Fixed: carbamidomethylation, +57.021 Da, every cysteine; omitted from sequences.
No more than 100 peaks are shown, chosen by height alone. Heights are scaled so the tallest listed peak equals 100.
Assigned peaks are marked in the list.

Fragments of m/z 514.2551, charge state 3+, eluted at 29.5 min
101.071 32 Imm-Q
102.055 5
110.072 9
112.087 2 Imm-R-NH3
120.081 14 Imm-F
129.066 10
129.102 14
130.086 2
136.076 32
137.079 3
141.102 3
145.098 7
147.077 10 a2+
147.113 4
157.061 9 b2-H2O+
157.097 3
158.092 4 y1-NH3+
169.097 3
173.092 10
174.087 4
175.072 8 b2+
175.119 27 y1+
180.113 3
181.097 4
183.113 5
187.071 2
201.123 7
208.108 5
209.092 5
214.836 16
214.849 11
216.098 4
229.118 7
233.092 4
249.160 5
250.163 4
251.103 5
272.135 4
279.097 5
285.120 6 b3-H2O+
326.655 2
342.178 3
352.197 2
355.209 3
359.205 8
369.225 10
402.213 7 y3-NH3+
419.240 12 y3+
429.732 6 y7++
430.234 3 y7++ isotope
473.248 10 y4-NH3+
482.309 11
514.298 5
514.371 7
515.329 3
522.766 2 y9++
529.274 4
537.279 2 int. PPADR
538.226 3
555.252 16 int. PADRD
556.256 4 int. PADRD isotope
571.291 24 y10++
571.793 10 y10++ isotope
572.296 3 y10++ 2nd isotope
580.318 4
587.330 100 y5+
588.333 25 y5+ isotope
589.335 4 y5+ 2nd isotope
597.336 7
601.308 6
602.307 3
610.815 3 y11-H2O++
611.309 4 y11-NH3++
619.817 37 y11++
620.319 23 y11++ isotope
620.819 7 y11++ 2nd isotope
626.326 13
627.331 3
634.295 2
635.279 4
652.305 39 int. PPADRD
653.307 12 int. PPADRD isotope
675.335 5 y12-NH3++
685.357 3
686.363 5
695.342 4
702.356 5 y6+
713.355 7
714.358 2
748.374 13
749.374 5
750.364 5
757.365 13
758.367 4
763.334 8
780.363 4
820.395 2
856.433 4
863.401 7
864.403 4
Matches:
- SSQPPADRDPAPFR - 99%
Theoretical neutral mass: 1539.7430 Da
Bonds covered: 9 of 13
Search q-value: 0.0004
From protein: Cleavage and polyadenylation specificity factor subunit 1 (CPSF1, Q10570)
Protein's organism: Homo sapiens
Measured neutral mass: 1539.743 Da
Residues whose order the peaks leave open: A6-D7, P10-A11, P12-F13
Another precursor seems to contribute: TAVCDIPPR/2 at m/z 514.76, with 173.092 = b2+ | 369.225 = y3+ | 482.309 = y4+ | 597.336 = y5+ | 757.365 = y6+ | 856.433 = y7+

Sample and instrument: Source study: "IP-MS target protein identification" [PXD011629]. Experimental condition: material: SDS-PAGE gel band of immunoprecipitate; treatment: immunoprecipitation with monoclonal antibody; extract: antibody pull-down, in-gel digest. The digesting enzyme was trypsin. The experiment used HCD for fragmentation.